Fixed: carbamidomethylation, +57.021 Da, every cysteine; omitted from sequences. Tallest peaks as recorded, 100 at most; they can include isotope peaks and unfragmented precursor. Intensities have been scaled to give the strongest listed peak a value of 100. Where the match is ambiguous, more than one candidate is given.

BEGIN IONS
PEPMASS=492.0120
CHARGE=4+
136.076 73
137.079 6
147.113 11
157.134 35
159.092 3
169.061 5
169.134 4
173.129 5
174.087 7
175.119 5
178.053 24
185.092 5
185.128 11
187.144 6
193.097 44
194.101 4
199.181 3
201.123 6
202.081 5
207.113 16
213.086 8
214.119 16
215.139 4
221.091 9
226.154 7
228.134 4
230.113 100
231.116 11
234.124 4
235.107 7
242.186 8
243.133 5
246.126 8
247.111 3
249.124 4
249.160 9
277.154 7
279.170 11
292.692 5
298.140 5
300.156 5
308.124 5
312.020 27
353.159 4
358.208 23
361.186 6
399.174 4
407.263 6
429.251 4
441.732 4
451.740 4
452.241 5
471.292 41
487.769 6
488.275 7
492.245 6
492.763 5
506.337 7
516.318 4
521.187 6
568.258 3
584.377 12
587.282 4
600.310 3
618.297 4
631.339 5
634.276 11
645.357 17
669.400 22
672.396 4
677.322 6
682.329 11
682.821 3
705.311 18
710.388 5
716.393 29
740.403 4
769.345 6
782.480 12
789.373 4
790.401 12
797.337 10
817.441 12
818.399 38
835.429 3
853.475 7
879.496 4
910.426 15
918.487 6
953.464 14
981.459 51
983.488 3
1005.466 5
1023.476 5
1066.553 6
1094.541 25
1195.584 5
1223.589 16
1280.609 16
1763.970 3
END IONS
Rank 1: ALMDHHIYLEGTLLKPN [confident, 99%]
Modified residues: none; Elemental formula: C89H141N23O25S; Theoretical neutral mass: 1964.0190 Da; Backbone bonds with an ion: 12 of 16; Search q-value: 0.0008; Organism: Nematostella vectensis; Neutral mass: 1964.019 Da; Cleavage: one end was not made by the enzyme
Ion assignments: Y immonium (136.076) | Y immonium 13C (137.079) | a2 (157.134) | b2 (185.128) | int. TL-CO (187.144) | y2-NH3 (213.086) | int. TL (215.139) | int. KP (226.154) | y2 (230.113) | y2 13C (231.116) | int. LK (242.186) | int. LE (243.133) | int. IY-CO (249.160) | int. IY (277.154) | y5²⁺ (292.692) | int. LEG (300.156) | b6²⁺ (353.159) | y3 (358.208) | y4 (471.292) | b5 (568.258) | y5 (584.377) | a6 (677.322) | b12-H2O²⁺ (682.329) | b6 (705.311) | a7 (790.401) | b7 (818.399) | y8-H2O (853.475) | a8 (953.464) | b8 (981.459) | a9 (1066.553) | b9 (1094.541) | b10 (1223.589) | b11 (1280.609)

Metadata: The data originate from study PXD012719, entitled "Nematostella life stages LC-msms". The material is from Nematostella vectensis. Protein digestion was performed with trypsin. The spectra were recorded on Q Exactive. Charge deconvolution was applied to those fragments whose charge was readable.